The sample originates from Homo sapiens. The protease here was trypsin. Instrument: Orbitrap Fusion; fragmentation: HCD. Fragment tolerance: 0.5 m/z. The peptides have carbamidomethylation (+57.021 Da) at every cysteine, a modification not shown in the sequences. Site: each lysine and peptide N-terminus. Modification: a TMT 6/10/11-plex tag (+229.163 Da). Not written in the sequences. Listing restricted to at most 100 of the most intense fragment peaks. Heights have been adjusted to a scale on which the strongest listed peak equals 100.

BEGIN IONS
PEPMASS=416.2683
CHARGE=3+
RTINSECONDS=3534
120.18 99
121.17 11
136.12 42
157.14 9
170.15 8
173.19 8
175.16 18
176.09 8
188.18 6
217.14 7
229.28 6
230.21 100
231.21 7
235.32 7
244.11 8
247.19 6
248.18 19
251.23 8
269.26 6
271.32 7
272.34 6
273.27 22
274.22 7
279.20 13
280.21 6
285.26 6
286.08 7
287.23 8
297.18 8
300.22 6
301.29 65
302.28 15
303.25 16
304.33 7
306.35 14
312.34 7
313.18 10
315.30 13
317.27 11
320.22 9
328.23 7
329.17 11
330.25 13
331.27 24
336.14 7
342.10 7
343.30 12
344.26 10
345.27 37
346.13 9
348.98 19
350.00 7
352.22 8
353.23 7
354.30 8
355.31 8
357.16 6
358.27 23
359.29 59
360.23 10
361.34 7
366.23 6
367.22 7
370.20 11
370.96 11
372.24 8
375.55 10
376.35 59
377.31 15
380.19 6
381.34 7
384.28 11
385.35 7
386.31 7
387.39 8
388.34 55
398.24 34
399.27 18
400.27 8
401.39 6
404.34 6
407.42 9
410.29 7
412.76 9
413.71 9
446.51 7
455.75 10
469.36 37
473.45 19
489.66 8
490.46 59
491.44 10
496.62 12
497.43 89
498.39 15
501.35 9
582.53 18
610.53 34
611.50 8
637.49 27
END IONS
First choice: APVLFNK - strong
Elemental formula: C54[13C]8H101N11[15N]2O13 | Monoisotopic mass: 1245.7851 Da | Explained intensity: 35% | Source protein: NAD(P) transhydrogenase, mitochondrial (NNT, Q13423) | Location: 325-331 | Organism: Homo sapiens | Measured neutral mass: 1245.783 Da
Peak assignments:
376.35  y1 +K
490.46  y2 +N
637.49  y3 +F
301.29  b1 +A
398.24  b2 +P
497.43  b3 +V
610.53  b4 +L
273.27  a1
469.36  a3
120.18  immonium F
377.31  y1 13C
491.44  y2 13C
498.39  b3 13C
611.50  b4 13C